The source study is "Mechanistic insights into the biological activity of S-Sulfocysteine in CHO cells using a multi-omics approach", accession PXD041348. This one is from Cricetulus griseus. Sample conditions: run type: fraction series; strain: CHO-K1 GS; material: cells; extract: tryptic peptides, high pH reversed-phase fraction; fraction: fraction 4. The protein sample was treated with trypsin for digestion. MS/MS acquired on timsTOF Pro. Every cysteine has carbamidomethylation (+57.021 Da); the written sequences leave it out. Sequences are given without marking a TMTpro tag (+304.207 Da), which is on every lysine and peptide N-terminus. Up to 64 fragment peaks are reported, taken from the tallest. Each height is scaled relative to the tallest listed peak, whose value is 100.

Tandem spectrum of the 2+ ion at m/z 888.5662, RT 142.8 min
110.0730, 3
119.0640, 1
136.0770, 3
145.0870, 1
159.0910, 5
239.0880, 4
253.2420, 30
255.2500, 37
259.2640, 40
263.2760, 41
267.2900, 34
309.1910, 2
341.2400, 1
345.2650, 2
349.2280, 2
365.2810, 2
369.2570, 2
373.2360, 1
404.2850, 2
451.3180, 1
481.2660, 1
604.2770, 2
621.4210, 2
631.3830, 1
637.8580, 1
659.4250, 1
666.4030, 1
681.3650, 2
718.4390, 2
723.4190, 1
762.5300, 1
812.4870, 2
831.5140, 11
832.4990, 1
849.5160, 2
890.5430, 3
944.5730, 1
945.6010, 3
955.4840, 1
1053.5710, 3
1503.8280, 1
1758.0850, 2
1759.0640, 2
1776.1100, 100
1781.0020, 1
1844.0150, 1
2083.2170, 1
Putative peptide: VSLNLPNIGIK
Reliability: 0.90
Theoretical neutral mass: 1775.1166 Da; Precursor mass error: +0.7 ppm; Matched intensity: 33%; Cleavages seen: 5 of 10; Neutral mass: 1775.118 Da; Stretches of unproven order: S2-N4, P6-I8, G9-I10
Peaks accounted for:
451.3180	y1
621.4210	y3
945.6010	y6
404.2850	b1
718.4390	b4
831.5140	b5
1776.1100	prec